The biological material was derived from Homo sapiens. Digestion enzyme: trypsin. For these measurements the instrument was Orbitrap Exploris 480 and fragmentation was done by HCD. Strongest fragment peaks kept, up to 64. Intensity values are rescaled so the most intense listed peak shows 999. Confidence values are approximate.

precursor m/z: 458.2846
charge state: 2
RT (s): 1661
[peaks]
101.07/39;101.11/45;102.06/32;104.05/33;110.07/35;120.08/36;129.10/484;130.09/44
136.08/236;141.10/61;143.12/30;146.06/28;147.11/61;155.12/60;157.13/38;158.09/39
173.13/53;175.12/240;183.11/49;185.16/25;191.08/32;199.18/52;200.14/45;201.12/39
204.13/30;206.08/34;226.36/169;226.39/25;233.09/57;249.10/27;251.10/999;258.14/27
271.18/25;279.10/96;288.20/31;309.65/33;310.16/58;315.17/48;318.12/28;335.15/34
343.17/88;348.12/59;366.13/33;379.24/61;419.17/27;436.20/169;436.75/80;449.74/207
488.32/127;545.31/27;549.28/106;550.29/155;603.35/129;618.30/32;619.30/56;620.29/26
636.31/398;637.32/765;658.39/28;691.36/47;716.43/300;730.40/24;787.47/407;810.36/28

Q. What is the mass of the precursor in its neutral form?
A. The value is 914.555 Da, the product of (m/z − 1.00728) and 2.

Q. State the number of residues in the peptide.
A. The peptide is 8 residues long.

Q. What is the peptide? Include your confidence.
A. KALDSILR
Match confidence: near certain, 99%

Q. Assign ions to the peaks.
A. 787.47 is y7, 716.43 is y6, 175.12 is y1, 603.35 is y5, 488.32 is y4, 183.11 is b2-NH3, 200.14 is b2, 101.11 is a1, 158.09 is y1-NH3, 288.20 is y2, 258.14 is b5++, 271.18 is y2-NH3

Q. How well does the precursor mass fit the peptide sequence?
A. Theory gives m/z 458.2847; the error is then -0.3 ppm.

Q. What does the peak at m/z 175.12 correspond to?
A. The peak at m/z 175.12 comes from y1, that is, the last residue (R), charge 1+.

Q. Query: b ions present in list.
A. b2 and b5.